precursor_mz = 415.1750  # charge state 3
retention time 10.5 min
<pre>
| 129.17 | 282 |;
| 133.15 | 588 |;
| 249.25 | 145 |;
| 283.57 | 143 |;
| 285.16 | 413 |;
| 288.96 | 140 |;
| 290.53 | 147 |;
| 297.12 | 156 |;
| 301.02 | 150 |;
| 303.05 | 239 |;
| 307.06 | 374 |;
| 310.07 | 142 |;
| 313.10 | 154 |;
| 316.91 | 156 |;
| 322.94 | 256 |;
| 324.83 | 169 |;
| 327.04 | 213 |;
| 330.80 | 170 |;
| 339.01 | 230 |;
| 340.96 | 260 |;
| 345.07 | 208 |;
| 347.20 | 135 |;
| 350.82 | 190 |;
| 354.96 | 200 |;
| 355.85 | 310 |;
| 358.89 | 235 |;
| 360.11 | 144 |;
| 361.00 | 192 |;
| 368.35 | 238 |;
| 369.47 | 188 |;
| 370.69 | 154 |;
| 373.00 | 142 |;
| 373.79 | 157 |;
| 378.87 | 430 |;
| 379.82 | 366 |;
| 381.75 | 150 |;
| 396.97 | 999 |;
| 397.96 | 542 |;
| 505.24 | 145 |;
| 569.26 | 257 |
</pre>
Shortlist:
  EKTGAGMM(ox)DC(cam)K	0.80
  EKTGAGM(ox)MDC(cam)K	0.15
Protein: Elongation factor Ts (tsf, A9W4G4)
Taxon: Methylorubrum extorquens
Observed mass: 1242.503 Da
Annotation (best match): y4^2 (285.16); y2 (307.06); y5^2 (350.82); y6^2 (378.87); y4 (569.26)

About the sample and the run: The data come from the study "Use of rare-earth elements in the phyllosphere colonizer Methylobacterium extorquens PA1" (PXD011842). Organism(s): Methylorubrum extorquens PA1. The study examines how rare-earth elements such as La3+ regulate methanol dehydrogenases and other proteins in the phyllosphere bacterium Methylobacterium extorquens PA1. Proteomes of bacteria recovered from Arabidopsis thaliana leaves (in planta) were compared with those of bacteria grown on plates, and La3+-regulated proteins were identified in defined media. Recorded for this sample: strain: PA1; material: bacterial cells. Protease for the digest: trypsin. Note that the data were acquired on Orbitrap Fusion with HCD fragmentation. Fragments were measured at unit resolution, so match them within 0.5 m/z.